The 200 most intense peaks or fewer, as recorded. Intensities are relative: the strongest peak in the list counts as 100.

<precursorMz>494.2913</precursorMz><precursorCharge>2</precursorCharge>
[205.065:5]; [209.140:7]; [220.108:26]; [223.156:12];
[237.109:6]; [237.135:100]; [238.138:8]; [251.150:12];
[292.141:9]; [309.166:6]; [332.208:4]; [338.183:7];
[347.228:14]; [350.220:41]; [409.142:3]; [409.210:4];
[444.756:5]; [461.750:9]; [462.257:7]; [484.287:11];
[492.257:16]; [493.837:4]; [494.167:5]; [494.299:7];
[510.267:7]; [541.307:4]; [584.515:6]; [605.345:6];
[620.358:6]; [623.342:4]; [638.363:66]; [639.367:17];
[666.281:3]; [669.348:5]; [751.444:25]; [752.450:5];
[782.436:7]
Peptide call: VHLPGHK(+72.02)K (highly likely, 90%)
Mods: lactylation on K7; Molecular formula: C45H74N14O11; Explained intensity: 75%; Bonds covered: 6 of 7; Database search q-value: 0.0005; Neutral mass: 986.568 Da
Labelled peaks: 209.140 a2, 223.156 int(HL-CO), 237.135 b2, 238.138 b2+i, 251.150 int(HL), 292.141 int(PGH), 332.208 b3-H2O, 338.183 int(HK(+72.02)), 347.228 y2, 350.220 b3, 444.756 y7^2, 484.287 y3, 492.257 int(PGHK(+72.02)), 541.307 y4, 623.342 b6-H2O, 638.363 y5, 639.367 y5+i, 751.444 y6, 752.450 y6+i

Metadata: The biological material was derived from Homo sapiens. Experimental condition: strain: HepG2; material: cells; health: hepatoblastoma; genotype: wild type; extract: lysine lactylation peptide enrichment (pan anti-Kla). The digest was prepared with trypsin. Recorded with HCD fragmentation (instrument: Q Exactive HF).